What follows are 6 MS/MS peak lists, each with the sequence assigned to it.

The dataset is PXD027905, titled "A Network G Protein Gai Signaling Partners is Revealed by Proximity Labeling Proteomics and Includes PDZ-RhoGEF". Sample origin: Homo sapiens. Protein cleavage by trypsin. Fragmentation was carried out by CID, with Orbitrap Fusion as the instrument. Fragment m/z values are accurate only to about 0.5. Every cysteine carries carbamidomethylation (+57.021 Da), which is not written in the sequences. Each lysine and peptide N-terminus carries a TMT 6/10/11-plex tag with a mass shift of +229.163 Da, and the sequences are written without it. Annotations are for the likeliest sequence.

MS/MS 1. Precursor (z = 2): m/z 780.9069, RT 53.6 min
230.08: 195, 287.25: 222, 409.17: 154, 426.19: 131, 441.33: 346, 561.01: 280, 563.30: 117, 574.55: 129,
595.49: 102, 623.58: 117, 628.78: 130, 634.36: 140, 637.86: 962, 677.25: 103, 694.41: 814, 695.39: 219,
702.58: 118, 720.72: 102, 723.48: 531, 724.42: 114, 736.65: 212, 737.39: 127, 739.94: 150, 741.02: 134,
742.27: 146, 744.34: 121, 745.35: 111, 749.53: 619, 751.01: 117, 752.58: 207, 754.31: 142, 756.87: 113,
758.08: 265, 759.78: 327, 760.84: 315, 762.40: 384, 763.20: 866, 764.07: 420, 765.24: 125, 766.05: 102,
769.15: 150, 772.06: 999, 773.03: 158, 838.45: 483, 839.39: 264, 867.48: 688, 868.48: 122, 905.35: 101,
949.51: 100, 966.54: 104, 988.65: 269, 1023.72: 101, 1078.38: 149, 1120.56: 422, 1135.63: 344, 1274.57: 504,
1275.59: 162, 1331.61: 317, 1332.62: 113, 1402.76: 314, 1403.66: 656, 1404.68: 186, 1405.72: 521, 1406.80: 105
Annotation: [(772.06, "prec-H2O++"), (637.86, "y15++"), (694.41, "y8"), (867.48, "b8"), (723.48, "b6"), (1274.57, "y15"), (838.45, "y10"), (1120.56, "y13"), (762.40, "b7-H2O"), (441.33, "b3"), (1135.63, "b12"), (561.01, "y13++"), (839.39, "y10 isotope"), (287.25, "b1"), (695.39, "y8 isotope"), (1275.59, "y15 isotope"), (409.17, "y4-NH3"), (426.19, "y4"), (868.48, "b8 isotope"), (724.42, "b6 isotope"), (966.54, "y11"), (595.49, "b5"), (949.51, "y11-NH3")]
Top candidate: GPGPGQGSPGGGPGPR (99%)
Theoretical neutral mass: 1559.8007 Da | Intensity explained: 49% | Order taken from the database: P2-G3, P4-G5, G7-S8, P9-G12, P13-R16

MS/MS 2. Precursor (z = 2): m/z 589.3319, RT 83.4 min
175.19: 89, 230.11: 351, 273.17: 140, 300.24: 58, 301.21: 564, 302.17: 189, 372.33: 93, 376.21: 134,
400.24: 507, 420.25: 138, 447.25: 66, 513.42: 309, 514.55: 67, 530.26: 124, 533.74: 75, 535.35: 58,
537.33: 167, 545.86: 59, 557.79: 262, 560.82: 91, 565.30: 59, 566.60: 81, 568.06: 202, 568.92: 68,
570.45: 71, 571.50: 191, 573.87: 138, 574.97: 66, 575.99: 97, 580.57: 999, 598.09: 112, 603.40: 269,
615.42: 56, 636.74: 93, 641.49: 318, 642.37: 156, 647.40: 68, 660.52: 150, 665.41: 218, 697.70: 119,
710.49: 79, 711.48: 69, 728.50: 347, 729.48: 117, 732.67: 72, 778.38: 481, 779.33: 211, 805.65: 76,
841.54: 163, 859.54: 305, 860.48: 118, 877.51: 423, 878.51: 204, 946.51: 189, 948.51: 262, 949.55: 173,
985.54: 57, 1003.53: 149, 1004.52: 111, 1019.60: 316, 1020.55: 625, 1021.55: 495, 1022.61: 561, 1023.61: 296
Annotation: [(580.57, "prec-H2O++"), (301.21, "b1"), (400.24, "b2"), (778.38, "y7"), (877.51, "y8"), (728.50, "b5"), (641.49, "b4"), (513.42, "b3"), (859.54, "b6"), (665.41, "y6"), (779.33, "y7 isotope"), (878.51, "y8 isotope"), (946.51, "b7"), (537.33, "y5"), (841.54, "b6-H2O"), (642.37, "b4 isotope"), (1003.53, "b8"), (273.17, "a1"), (729.48, "b5 isotope"), (1004.52, "b8 isotope"), (372.33, "a2"), (175.19, "y1"), (710.49, "b5-H2O"), (647.40, "y6-H2O"), (514.55, "b3 isotope"), (985.54, "b8-H2O")]
Top candidate: AVLQSMSGR (99%)
Theoretical neutral mass: 1176.6488 Da | Intensity explained: 50% | Order taken from the database: none

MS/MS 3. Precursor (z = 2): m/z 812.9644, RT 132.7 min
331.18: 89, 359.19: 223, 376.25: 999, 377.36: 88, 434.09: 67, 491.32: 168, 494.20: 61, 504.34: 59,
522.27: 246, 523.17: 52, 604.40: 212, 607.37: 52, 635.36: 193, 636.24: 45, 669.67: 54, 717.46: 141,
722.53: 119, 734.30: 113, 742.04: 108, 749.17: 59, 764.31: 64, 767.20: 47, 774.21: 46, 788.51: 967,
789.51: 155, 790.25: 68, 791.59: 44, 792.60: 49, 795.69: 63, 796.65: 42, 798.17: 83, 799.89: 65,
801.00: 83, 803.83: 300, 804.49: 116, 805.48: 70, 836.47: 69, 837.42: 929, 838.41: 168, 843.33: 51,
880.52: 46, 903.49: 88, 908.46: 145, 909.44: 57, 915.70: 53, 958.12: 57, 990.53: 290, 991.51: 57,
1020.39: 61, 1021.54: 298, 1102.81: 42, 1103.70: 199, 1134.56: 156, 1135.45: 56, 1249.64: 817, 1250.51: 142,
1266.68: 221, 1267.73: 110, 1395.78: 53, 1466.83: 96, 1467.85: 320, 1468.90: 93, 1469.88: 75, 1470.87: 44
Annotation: [(376.25, "y1"), (788.51, "y5"), (837.42, "b5"), (1249.64, "b9"), (803.83, "prec-H2O++"), (1021.54, "b7"), (990.53, "y7"), (522.27, "b2"), (359.19, "b1"), (1266.68, "y9"), (604.40, "y3"), (1103.70, "y8"), (635.36, "b3"), (491.32, "y2"), (838.41, "b5 isotope"), (1134.56, "b8"), (789.51, "y5 isotope"), (908.46, "b6"), (1250.51, "b9 isotope"), (717.46, "y4"), (722.53, "b4"), (1267.73, "y9 isotope"), (331.18, "a1"), (903.49, "y6"), (377.36, "y1 isotope"), (494.20, "a2"), (504.34, "b2-H2O"), (991.51, "y7 isotope"), (909.44, "b6 isotope"), (1135.45, "b8 isotope"), (523.17, "b2 isotope"), (607.37, "a3"), (880.52, "a6"), (636.24, "b3 isotope")]
Top candidate: EYLSDALLDK (99%)
Theoretical neutral mass: 1623.9125 Da | Intensity explained: 78% | Order taken from the database: none

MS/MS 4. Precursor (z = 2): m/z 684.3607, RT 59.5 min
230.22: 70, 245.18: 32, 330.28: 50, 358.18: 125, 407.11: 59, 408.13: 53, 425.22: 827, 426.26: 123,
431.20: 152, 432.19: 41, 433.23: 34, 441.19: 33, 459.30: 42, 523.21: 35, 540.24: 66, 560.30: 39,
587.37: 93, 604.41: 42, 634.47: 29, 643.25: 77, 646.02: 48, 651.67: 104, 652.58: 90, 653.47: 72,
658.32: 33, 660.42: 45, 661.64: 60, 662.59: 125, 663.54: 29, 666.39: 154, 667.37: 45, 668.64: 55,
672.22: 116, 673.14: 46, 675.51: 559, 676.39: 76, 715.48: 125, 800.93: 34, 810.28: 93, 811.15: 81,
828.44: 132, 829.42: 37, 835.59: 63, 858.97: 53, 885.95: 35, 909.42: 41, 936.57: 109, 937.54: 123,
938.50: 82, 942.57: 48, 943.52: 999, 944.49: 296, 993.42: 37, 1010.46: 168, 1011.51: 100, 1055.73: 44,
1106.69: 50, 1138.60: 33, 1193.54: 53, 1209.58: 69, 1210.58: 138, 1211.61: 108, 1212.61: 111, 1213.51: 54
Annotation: [(943.52, "b6"), (425.22, "y3"), (675.51, "prec-H2O++"), (944.49, "b6 isotope"), (1010.46, "y8"), (431.20, "a2"), (828.44, "b5"), (358.18, "b1"), (715.48, "b4"), (426.26, "y3 isotope"), (1011.51, "y8 isotope"), (587.37, "b3"), (540.24, "y4"), (407.11, "y3-H2O"), (1193.54, "b8"), (1106.69, "b7"), (330.28, "a1"), (459.30, "b2"), (909.42, "y7"), (993.42, "y8-NH3"), (829.42, "b5 isotope"), (523.21, "y4-NH3"), (441.19, "b2-H2O"), (245.18, "y2-NH3")]
Top candidate: QTQQIDYSR (99%)
Theoretical neutral mass: 1366.7044 Da | Intensity explained: 61% | Order taken from the database: none

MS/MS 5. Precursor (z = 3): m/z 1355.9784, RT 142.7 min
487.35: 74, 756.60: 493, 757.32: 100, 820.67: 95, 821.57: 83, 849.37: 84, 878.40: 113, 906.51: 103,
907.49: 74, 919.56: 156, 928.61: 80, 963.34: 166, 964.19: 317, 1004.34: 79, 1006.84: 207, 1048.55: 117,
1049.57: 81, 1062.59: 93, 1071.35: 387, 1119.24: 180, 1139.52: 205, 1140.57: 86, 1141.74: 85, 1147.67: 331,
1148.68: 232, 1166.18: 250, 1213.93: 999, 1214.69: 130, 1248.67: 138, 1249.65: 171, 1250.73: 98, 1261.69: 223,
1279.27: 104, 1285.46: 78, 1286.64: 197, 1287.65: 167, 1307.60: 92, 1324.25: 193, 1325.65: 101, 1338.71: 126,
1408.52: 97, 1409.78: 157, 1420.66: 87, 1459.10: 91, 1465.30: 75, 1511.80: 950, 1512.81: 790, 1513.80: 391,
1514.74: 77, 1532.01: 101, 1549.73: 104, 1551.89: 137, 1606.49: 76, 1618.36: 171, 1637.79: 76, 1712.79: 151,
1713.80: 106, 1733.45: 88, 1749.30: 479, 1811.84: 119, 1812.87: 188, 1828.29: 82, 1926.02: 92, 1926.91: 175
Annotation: [(1213.93, "b20++"), (1511.80, "y14"), (1512.81, "y14 isotope"), (756.60, "y14++"), (1071.35, "y20++ or b17++"), (1147.67, "b8"), (1148.68, "b8 isotope"), (1006.84, "y19++"), (1139.52, "y10"), (1286.64, "y11"), (1119.24, "b18-H2O++"), (1287.65, "y11 isotope"), (963.34, "y18++"), (1409.78, "y26++"), (919.56, "b6"), (1712.79, "b13"), (1248.67, "b9"), (1811.84, "y17"), (1048.55, "b7"), (878.40, "y8"), (1713.80, "b13 isotope"), (1549.73, "b12"), (906.51, "y17++"), (820.67, "y15++ or b5"), (1926.02, "b15"), (1420.66, "b11"), (1140.57, "y10 isotope"), (1049.57, "b7 isotope"), (487.35, "y5")]
Top candidate: IYEGQVEVTGDEYNVESIDGQPGAFTCYLDAGLAR (99%)
Theoretical neutral mass: 4064.9152 Da | Intensity explained: 59% | Order taken from the database: I1-V6, G10-D11, N14-V15, D19-G20, P22-A24, T26-C27, Y28-D30, A31-R35

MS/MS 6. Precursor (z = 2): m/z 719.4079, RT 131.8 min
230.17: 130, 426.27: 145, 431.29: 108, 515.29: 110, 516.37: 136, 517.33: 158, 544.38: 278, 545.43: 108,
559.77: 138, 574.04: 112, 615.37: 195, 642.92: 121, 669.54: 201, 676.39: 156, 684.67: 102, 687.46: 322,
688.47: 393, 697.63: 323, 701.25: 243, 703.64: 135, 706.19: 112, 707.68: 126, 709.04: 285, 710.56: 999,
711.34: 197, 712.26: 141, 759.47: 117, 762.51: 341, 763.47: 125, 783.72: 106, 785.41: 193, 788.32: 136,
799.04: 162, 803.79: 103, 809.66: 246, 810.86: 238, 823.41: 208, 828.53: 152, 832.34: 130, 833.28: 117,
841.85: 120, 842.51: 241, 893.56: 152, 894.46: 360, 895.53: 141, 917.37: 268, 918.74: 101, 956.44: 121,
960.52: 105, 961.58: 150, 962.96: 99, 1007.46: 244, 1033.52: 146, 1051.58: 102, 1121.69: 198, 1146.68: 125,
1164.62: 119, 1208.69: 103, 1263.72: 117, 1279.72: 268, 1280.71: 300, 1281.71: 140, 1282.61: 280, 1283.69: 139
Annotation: [(710.56, "prec-H2O++"), (894.46, "y8"), (762.51, "b5"), (544.38, "b3"), (1007.46, "y9"), (823.41, "y7"), (1121.69, "y10"), (615.37, "b4"), (676.39, "y6"), (893.56, "b6"), (1033.52, "b8-H2O"), (895.53, "y8 isotope"), (516.37, "a3"), (1146.68, "b9-H2O"), (763.47, "b5 isotope"), (1164.62, "b9"), (1263.72, "b10"), (431.29, "b2"), (1051.58, "b8")]
Top candidate: SNIAFMGTLVR (99%)
Theoretical neutral mass: 1436.8013 Da | Intensity explained: 35% | Order taken from the database: G7-T8